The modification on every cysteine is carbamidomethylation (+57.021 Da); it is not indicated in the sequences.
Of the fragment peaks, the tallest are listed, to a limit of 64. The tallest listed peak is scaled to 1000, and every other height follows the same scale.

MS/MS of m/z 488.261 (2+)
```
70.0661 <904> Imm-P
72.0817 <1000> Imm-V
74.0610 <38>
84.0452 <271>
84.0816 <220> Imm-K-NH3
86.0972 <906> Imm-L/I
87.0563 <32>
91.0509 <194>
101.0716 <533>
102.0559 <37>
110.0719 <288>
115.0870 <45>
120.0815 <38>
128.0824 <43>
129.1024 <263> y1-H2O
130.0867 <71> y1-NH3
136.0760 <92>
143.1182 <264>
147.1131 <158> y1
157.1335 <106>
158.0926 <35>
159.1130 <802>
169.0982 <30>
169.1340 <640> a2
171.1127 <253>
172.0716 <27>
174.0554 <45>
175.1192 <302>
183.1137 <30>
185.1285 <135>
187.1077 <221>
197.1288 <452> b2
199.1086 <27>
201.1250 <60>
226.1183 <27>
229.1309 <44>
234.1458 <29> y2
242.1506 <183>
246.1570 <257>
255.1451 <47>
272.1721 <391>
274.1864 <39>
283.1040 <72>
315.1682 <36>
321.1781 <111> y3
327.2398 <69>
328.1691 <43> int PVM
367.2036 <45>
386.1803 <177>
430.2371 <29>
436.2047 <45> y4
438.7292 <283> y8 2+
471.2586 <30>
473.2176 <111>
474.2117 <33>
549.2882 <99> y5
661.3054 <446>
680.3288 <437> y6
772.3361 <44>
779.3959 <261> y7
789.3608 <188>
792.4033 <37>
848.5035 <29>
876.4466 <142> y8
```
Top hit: VPVMIDSSK 99%
Chemical formula: C42H74N10O14S
Monoisotopic mass: 974.5107 Da
Cleavages seen: 8 of 8
Observed mass: 974.507 Da

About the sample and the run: Derived from Paracoccus denitrificans PD1222. Sample conditions: strain: PD1222; material: cells; time: mid-exponential phase; extract: SDS lysate, tryptic peptides (SP3). Proteolytic enzyme: trypsin. Measurements were performed with Q Exactive as the instrument.